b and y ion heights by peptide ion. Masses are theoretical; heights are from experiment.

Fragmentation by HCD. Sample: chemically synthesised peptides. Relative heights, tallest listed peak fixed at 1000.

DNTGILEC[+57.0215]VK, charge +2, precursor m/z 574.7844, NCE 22
x 147.113, intensity 110, ion y1
x 230.077, intensity 440, ion b2
x 246.181, intensity 30, ion y2
x 331.125, intensity 220, ion b3
x 381.215, intensity 10, ion y6 2+
x 388.146, intensity 170, ion b4
x 406.212, intensity 130, ion y3
x 460.250, intensity 140, ion y8 2+
x 501.230, intensity 220, ion b5
x 535.254, intensity 380, ion y4
x 614.314, intensity 60, ion b6
x 648.339, intensity 1000, ion y5
x 743.357, intensity 20, ion b7
x 761.423, intensity 220, ion y6
x 818.444, intensity 670, ion y7
x 919.492, intensity 390, ion y8
x 1002.456, intensity 20, ion b9

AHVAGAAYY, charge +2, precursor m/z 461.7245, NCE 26
x 182.081, intensity 750, ion y1
x 209.103, intensity 50, ion b2
x 289.656, intensity 20, ion b7 2+
x 308.172, intensity 90, ion b3
x 345.145, intensity 230, ion y2
x 371.188, intensity 10, ion b8 2+
x 379.209, intensity 50, ion b4
x 436.230, intensity 30, ion b5
x 507.267, intensity 230, ion b6
x 578.305, intensity 1000, ion b7
x 741.368, intensity 560, ion b8

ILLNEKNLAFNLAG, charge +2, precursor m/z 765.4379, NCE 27
x 147.076, intensity 70, ion y2
x 227.175, intensity 880, ion b2
x 260.160, intensity 150, ion y3
x 340.259, intensity 150, ion b3
x 374.203, intensity 70, ion y4
x 454.302, intensity 80, ion b4
x 469.787, intensity 40, ion b8 2+
x 505.306, intensity 110, ion b9 2+
x 521.272, intensity 40, ion y5
x 578.840, intensity 220, ion b10 2+
x 583.345, intensity 170, ion b5
x 592.309, intensity 40, ion y6
x 635.861, intensity 1000, ion b11 2+
x 692.403, intensity 800, ion b12 2+
x 705.393, intensity 70, ion y7
x 711.440, intensity 50, ion b6
x 727.922, intensity 90, ion b13 2+
x 825.483, intensity 110, ion b7
x 938.567, intensity 200, ion b8
x 947.531, intensity 60, ion y9
x 1009.604, intensity 400, ion b9
x 1076.573, intensity 30, ion y10
x 1156.672, intensity 300, ion b10
x 1190.616, intensity 120, ion y11
x 1270.715, intensity 290, ion b11
x 1303.700, intensity 90, ion y12

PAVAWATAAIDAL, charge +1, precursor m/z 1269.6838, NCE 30
x 169.097, intensity 240, ion b2
x 268.166, intensity 640, ion b3
x 339.203, intensity 1000, ion b4
x 525.282, intensity 650, ion b5
x 596.319, intensity 920, ion b6
x 697.367, intensity 390, ion b7
x 768.404, intensity 470, ion b8
x 839.441, intensity 660, ion b9
x 952.525, intensity 110, ion b10
x 1067.552, intensity 120, ion b11
x 1138.589, intensity 60, ion b12

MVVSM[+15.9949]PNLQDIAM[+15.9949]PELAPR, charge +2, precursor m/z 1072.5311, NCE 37
x 175.119, intensity 230, ion y1
x 231.116, intensity 990, ion b2
x 272.172, intensity 410, ion y2
x 330.185, intensity 190, ion b3
x 343.209, intensity 260, ion y3
x 417.217, intensity 200, ion b4
x 456.293, intensity 370, ion y4
x 585.336, intensity 50, ion y5
x 682.388, intensity 1000, ion y6
x 829.424, intensity 130, ion y7
x 900.461, intensity 230, ion y8
x 1013.545, intensity 100, ion y9
x 1128.572, intensity 150, ion y10
x 1256.630, intensity 130, ion y11
x 1369.714, intensity 50, ion y12
x 1580.810, intensity 90, ion y14

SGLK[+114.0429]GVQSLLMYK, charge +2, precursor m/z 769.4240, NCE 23
x 147.113, intensity 210, ion y1
x 310.176, intensity 260, ion y2
x 441.217, intensity 250, ion y3
x 500.283, intensity 770, ion b4
x 554.301, intensity 150, ion y4
x 557.304, intensity 130, ion b5
x 640.855, intensity 740, ion y10 2+
x 656.373, intensity 270, ion b6
x 697.397, intensity 280, ion y11 2+
x 754.417, intensity 160, ion y6
x 784.431, intensity 140, ion b7
x 882.475, intensity 370, ion y7
x 981.544, intensity 140, ion y8
x 984.547, intensity 110, ion b9
x 1038.565, intensity 1000, ion y9
x 1097.631, intensity 260, ion b10
x 1228.672, intensity 310, ion b11
x 1280.703, intensity 120, ion y10
x 1391.735, intensity 150, ion b12

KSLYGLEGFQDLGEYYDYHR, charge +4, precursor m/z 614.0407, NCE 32
x 175.119, intensity 370, ion y1
x 216.134, intensity 30, ion b2
x 238.124, intensity 40, ion y3 2+
x 295.638, intensity 30, ion y4 2+
x 312.178, intensity 310, ion y2
x 329.218, intensity 120, ion b3
x 331.697, intensity 10, ion b6 2+
x 377.169, intensity 120, ion y5 2+
x 396.219, intensity 30, ion b7 2+
x 405.852, intensity 10, ion y9 3+
x 424.729, intensity 50, ion b8 2+
x 444.195, intensity 40, ion y10 3+
x 458.701, intensity 370, ion y6 2+
x 475.241, intensity 680, ion y3
x 492.282, intensity 180, ion b4
x 523.222, intensity 90, ion y7 2+
x 535.904, intensity 20, ion y12 3+
x 549.303, intensity 790, ion b5
x 551.733, intensity 780, ion y8 2+
x 590.268, intensity 790, ion y4
x 608.275, intensity 320, ion y9 2+
x 619.806, intensity 20, ion b11 2+
x 662.387, intensity 790, ion b6
x 665.789, intensity 380, ion y10 2+
x 729.818, intensity 220, ion y11 2+
x 753.331, intensity 1000, ion y5
x 791.430, intensity 250, ion b7
x 831.863, intensity 140, ion y13 2+
x 848.451, intensity 680, ion b8
x 896.384, intensity 40, ion y14 2+
x 916.395, intensity 850, ion y6
x 995.520, intensity 170, ion b9
x 1045.437, intensity 200, ion y7
x 1102.459, intensity 860, ion y8
x 1215.543, intensity 180, ion y9
x 1238.605, intensity 70, ion b11
x 1330.570, intensity 110, ion y10

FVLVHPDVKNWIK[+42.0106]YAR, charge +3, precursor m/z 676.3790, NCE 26
x 175.119, intensity 20, ion y1
x 246.156, intensity 10, ion y2
x 247.144, intensity 340, ion b2
x 360.228, intensity 250, ion b3
x 409.219, intensity 50, ion y3
x 439.748, intensity 20, ion y6 2+
x 459.297, intensity 60, ion b4
x 496.769, intensity 50, ion y7 2+
x 560.817, intensity 40, ion y8 2+
x 575.324, intensity 50, ion b10 2+
x 579.325, intensity 230, ion y4
x 596.355, intensity 190, ion b5
x 610.351, intensity 290, ion y9 2+
x 667.864, intensity 50, ion y10 2+
x 668.364, intensity 60, ion b11 2+
x 692.409, intensity 180, ion y5
x 693.408, intensity 10, ion b6
x 716.391, intensity 950, ion y11 2+
x 724.906, intensity 20, ion b12 2+
x 784.920, intensity 750, ion y12 2+
x 808.435, intensity 120, ion b7
x 834.454, intensity 320, ion y13 2+
x 878.488, intensity 150, ion y6
x 890.996, intensity 1000, ion y14 2+
x 891.490, intensity 320, ion b14 2+
x 907.504, intensity 70, ion b8
x 940.531, intensity 90, ion y15 2+
x 992.531, intensity 160, ion y7
x 1035.599, intensity 50, ion b9
x 1334.722, intensity 20, ion y10
x 1431.774, intensity 90, ion y11

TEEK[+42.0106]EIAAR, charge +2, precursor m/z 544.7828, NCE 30
x 175.119, intensity 160, ion y1
x 231.098, intensity 600, ion b2
x 246.156, intensity 160, ion y2
x 317.193, intensity 460, ion y3
x 360.140, intensity 90, ion b3
x 365.216, intensity 60, ion y6 2+
x 429.738, intensity 100, ion y7 2+
x 430.277, intensity 390, ion y4
x 494.259, intensity 30, ion y8 2+
x 530.246, intensity 80, ion b4
x 559.320, intensity 700, ion y5
x 659.288, intensity 50, ion b5
x 729.425, intensity 530, ion y6
x 858.468, intensity 1000, ion y7
x 987.511, intensity 70, ion y8

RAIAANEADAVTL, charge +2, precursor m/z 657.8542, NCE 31
x 132.102, intensity 90, ion y1
x 233.150, intensity 1000, ion y2
x 299.177, intensity 20, ion b6 2+
x 332.218, intensity 30, ion y3
x 341.230, intensity 70, ion b3
x 363.698, intensity 290, ion b7 2+
x 399.217, intensity 200, ion b8 2+
x 412.267, intensity 70, ion b4
x 456.730, intensity 610, ion b9 2+
x 483.304, intensity 110, ion b5
x 492.249, intensity 240, ion b10 2+
x 541.783, intensity 20, ion b11 2+
x 592.307, intensity 330, ion b12 2+
x 597.347, intensity 110, ion b6
x 726.389, intensity 180, ion b7
x 797.426, intensity 110, ion b8
x 912.453, intensity 480, ion b9
x 983.490, intensity 840, ion b10
x 1082.559, intensity 650, ion b11
x 1183.607, intensity 20, ion b12